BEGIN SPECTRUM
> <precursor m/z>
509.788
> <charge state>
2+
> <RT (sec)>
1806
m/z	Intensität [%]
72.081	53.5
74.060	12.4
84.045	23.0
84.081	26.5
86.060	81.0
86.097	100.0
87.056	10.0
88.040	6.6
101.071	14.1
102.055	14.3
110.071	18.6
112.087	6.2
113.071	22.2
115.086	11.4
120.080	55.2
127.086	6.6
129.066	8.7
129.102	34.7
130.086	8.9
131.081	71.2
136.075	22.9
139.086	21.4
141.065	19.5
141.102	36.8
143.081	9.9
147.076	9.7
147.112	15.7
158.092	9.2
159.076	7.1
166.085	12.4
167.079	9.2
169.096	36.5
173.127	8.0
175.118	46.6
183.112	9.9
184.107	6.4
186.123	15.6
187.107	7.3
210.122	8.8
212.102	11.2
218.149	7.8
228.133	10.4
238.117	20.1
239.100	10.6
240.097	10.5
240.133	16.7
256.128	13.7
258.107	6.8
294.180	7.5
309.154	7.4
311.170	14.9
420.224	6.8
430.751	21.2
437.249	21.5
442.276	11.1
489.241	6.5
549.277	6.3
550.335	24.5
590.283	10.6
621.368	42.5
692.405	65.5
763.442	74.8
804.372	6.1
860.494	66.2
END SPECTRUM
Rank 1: [+57.0215]-TPAAAIYVR, 0.85
Modifications: carbamidomethylation on the N-terminus | Elemental formula: C46H75N13O13 | Theoretical neutral mass: 1017.5607 Da | Cleavages seen: 7 of 8 | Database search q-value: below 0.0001 | Protein match: Photosystem II Psb31 protein domain-containing protein (PTTT1_LOCUS8987, A0A8J9SXJ5) | Position in protein: 151-159 | Protein's organism: Phaeodactylum tricornutum
Peaks accounted for:
72.081 imm V
74.060 imm T
86.097 imm L/I
112.087 imm R-NH3
115.086 int AA-CO
131.081 a1
136.075 imm Y
141.102 int PA-CO
143.081 int AA
158.092 y1-NH3
159.076 b1
169.096 int PA
175.118 y1
228.133 a2
238.117 b2-H2O
240.133 int PAA
256.128 b2
309.154 b3-H2O
311.170 int PAAA
420.224 y3-NH3
430.751 y8++
437.249 y3
550.335 y4
621.368 y5
692.405 y6
763.442 y7
860.494 y8

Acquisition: Species of origin: Phaeodactylum tricornutum. The sample: material: cells. The enzyme used for digestion was trypsin. The peptides were measured on Q Exactive Plus.